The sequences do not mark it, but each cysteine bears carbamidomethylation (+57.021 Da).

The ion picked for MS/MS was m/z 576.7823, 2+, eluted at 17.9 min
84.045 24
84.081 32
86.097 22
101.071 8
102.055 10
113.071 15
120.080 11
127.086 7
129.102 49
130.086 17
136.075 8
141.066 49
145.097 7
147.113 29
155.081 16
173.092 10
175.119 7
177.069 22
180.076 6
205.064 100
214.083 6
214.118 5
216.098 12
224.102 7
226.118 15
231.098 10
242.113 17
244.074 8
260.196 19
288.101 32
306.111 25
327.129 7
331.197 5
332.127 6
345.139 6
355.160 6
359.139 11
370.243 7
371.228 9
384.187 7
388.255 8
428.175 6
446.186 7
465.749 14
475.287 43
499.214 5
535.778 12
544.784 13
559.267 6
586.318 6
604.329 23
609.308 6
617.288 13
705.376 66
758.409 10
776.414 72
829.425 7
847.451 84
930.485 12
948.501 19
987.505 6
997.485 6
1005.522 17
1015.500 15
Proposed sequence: M[Oxidation]GTAATESQLK (high, 99%)
Formula: C46H81N13O19S | Calculated monoisotopic mass: 1151.5492 Da | Share of listed intensity explained: 84% | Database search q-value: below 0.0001 | Source protein: Allantoate amidinohydrolase (MEDL_66158, A0A8S3VM00) | Protein's organism: Mytilus edulis | Order not shown by the fragments: none
Assigned peaks: 84.05 immonium E-18; 84.08 immonium K-17; 86.10 immonium L/I; 101.07 immonium Q; 102.06 immonium E; 129.10 y1-18; 130.09 y1-17; 141.07 b2-64; 145.10 TA-28 internal; 147.11 y1; 155.08 TA-18 internal; 173.09 TA internal; 177.07 a2; 205.06 b2; 216.10 SQ internal; 231.10 TE internal; 242.11 b3-64; 260.20 y2; 288.10 b3-18; 306.11 b3; 327.13 ESQ-18 internal; 345.14 ESQ internal; 359.14 b4-18; 370.24 y3-18; 371.23 y3-17; 384.19 b5-64; 388.26 y3; 446.19 TESQ internal; 465.75 y9-18^2; 475.29 y4; 544.78 precursor-64^2; 586.32 y5-18; 604.33 y5; 705.38 y6; 758.41 y7-18; 776.41 y7; 847.45 y8; 930.49 y9-18; 948.50 y9; 987.51 y10-18; 1005.52 y10

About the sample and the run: The sample comes from Mytilus edulis. Experimental condition: material: digestive gland mitochondria; extract: phosphoprotein enrichment; treatment: normoxic control. Enzyme used for proteolysis: trypsin. Measurements were performed with Q Exactive as the instrument.